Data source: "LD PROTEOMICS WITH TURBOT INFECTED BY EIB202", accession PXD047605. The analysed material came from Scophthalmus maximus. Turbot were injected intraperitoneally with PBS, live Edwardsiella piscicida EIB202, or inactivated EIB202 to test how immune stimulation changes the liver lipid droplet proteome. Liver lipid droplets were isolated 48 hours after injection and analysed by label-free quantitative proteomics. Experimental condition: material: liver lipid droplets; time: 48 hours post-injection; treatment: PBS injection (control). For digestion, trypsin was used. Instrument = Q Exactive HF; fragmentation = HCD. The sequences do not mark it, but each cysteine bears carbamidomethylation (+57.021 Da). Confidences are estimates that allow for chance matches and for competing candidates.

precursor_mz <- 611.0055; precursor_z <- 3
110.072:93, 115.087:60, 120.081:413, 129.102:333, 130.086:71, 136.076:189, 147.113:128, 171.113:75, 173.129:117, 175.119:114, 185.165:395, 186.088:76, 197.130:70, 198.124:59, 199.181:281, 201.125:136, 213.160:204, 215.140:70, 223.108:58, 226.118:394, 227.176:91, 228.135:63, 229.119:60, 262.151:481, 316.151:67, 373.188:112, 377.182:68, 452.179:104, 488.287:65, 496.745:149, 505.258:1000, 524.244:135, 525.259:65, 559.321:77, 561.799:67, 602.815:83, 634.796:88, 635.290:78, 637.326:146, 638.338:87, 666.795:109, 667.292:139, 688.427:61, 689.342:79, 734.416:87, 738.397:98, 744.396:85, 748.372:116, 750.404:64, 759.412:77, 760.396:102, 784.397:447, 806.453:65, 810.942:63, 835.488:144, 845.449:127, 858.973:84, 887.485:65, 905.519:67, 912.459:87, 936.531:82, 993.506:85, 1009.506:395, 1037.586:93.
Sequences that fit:
  LIGVETM(ox)ILTNAAGGLNK (90%)
Bonds covered: 7 of 17 | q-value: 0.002 | Order not fixed by the main ion series: G3-M7, N11-A12, G14-N17
Ions assigned:
m/z 129.102: y1-18
m/z 130.086: y1-17
m/z 147.113: y1
m/z 199.181: a2
m/z 227.176: b2
m/z 488.287: y5
m/z 559.321: y6
m/z 744.396: y8
m/z 760.396: b7
m/z 845.449: y9